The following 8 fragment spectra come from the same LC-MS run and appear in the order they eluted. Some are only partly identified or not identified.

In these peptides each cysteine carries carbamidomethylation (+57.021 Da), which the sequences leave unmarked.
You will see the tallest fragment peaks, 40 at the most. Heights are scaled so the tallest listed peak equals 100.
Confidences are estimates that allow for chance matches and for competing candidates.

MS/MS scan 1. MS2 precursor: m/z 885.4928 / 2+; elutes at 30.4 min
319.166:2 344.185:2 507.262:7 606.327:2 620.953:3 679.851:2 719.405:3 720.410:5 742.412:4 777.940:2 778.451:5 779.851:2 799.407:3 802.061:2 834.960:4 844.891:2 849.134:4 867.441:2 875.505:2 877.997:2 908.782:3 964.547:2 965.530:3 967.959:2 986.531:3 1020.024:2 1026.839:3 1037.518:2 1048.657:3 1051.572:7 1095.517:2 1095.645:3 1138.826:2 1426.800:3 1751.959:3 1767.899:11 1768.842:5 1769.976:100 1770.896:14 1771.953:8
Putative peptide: TNKYVISGNKLELYK
Certainty: probable
Chemical formula: C81H132N20O24
What each peak is: 507.262 b4+; 606.327 b5+; 719.405 b6+; 777.940 y13++; 834.960 y14++; 964.547 y8+; 1051.572 y9+; 1426.800 y12+; 1769.976 precursor+

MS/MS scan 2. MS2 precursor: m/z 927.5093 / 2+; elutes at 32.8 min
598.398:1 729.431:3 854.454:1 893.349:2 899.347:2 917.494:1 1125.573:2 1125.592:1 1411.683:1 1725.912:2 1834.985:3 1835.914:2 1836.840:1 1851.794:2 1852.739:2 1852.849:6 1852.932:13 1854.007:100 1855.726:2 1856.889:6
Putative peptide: KVGSLIMPYKIESSSSK
Certainty: probable
Chemical formula: C82H140N20O26S
What each peak is: 598.398 b6+; 729.431 b7+; 854.454 b16++; 1125.573 y10+; 1725.912 y16+; 1854.007 precursor+

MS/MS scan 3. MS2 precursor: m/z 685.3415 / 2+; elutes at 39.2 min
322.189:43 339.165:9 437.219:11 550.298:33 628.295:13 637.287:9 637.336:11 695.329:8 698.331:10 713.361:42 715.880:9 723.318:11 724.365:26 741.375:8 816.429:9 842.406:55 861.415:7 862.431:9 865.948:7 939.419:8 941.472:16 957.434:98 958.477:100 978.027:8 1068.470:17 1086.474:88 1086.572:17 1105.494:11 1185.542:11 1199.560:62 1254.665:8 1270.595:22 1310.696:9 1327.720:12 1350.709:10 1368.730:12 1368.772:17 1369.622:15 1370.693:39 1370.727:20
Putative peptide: VALEDEYFVER
Certainty: secure
Chemical formula: C62H92N14O21
What each peak is: 550.298 y4+; 713.361 y5+; 842.406 y6+; 939.419 y7-H2O+; 957.434 y7+; 1068.470 y8-H2O+; 1086.474 y8+; 1199.560 y9+; 1270.595 y10+

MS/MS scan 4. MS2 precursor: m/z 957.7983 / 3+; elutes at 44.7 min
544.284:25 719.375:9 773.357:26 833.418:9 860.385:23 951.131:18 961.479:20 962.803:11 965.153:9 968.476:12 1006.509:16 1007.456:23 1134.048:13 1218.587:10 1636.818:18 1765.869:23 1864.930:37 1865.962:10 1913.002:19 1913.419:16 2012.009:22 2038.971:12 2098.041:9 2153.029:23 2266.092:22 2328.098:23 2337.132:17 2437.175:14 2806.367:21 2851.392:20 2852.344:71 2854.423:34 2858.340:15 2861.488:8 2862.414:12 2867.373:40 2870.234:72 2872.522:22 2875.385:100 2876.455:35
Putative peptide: VGYNTAINGPFNKM[+15.9949]IEVFSNDPANSR
Certainty: probable
Chemical formula: C125H191N35O41S
What each peak is: 544.284 y5+; 719.375 b7+; 773.357 y7+; 833.418 b8+; 860.385 y8+; 1006.509 b18++; 1007.456 y9+; 1636.818 b15+; 1765.869 b16+; 1864.930 b17+; 2012.009 b18+; 2038.971 y18+; 2153.029 y19+; 2266.092 y20+; 2328.098 b21+; 2337.132 y21+

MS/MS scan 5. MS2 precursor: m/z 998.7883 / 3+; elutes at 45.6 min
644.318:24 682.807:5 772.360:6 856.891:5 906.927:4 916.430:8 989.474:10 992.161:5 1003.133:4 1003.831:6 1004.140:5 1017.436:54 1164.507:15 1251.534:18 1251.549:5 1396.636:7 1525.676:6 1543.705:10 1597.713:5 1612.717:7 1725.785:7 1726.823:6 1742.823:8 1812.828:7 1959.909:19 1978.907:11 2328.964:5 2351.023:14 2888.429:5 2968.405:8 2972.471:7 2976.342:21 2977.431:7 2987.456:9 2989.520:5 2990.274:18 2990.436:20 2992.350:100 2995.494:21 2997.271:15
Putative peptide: GNMNKVPYNTYNFSISFPCGPENSEK
Certainty: probable
Chemical formula: C131H192N34O43S2
What each peak is: 644.318 b6+; 682.807 y12++; 772.360 b13++; 856.891 y15++; 906.927 b16-H2O++; 989.474 b17++; 1017.436 y9+; 1164.507 y10+; 1251.534 y11+; 1396.636 b12+; 1525.676 b13-H2O+; 1543.705 b13+; 1612.717 b14-H2O+; 1725.785 b15-H2O+; 1726.823 b15-NH3+; 1812.828 b16-H2O+; 1959.909 b17-H2O+; 2351.023 y20+

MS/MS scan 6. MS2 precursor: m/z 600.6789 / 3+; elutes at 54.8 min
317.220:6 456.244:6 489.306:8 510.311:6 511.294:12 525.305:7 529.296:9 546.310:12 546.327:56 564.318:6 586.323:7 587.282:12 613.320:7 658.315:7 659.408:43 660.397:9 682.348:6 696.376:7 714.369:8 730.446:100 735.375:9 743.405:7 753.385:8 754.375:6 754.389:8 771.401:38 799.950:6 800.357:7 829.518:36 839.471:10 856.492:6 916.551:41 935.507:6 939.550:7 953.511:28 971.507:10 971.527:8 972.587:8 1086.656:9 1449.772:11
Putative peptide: IASGSLGQGLSVALGTALGK
Certainty: secure
Chemical formula: C78H138N22O26
What each peak is: 317.220 y3+; 489.306 y5+; 511.294 b6-H2O+; 529.296 b6+; 546.327 y6+; 586.323 b7+; 659.408 y7+; 696.376 b8-H2O+; 730.446 y8+; 743.405 a9+; 753.385 b9-H2O+; 754.375 b9-NH3+; 771.401 b9+; 799.950 y18-NH3++; 829.518 y9+; 916.551 y10+; 953.511 b11-H2O+; 971.507 b11+; 1086.656 y12+

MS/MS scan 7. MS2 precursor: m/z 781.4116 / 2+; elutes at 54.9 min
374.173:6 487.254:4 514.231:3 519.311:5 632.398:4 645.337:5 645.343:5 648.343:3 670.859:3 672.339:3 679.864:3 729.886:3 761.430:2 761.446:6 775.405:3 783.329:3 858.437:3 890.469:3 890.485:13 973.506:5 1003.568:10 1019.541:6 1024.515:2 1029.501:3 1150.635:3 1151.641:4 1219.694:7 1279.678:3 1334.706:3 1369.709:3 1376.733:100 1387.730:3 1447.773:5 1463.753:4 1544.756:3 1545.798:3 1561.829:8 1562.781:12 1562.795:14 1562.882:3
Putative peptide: NAPEFIEEITTGLK
Certainty: secure
Chemical formula: C70H112N16O24
What each peak is: 374.173 internal-PEF; 487.254 internal-PEFI; 519.311 y5+; 632.398 y6+; 672.339 b6+; 679.864 y12-H2O++; 761.446 y7+; 890.485 y8+; 1003.568 y9+; 1150.635 y10+; 1279.678 y11+; 1376.733 y12+; 1447.773 y13+

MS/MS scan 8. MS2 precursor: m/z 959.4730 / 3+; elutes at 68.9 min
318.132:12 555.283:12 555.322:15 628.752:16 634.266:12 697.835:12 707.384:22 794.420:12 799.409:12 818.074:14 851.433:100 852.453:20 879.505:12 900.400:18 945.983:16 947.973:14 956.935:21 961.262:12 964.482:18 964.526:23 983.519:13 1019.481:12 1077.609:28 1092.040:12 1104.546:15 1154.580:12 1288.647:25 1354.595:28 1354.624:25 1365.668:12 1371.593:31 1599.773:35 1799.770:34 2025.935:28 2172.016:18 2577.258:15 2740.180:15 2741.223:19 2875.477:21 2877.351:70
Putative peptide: M[+15.9949]AQDHPDYPALVMANEILGSGGFLSAR
Certainty: uncertain
Also possible: MAQDHPDYPALVM[+15.9949]ANEILGSGGFLSAR (outside chance)
What each peak is, assuming the first: 707.384 y7+; 794.420 y8+; 851.433 y9+; 900.400 b16++; 956.935 b17++; 964.526 y10+; 1077.609 y11+; 1354.624 b12+; 1799.770 b16+; 2025.935 b18+

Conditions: Derived from Chryseobacterium nematophagum. Digested with trypsin. Acquisition instrument: timsTOF HT.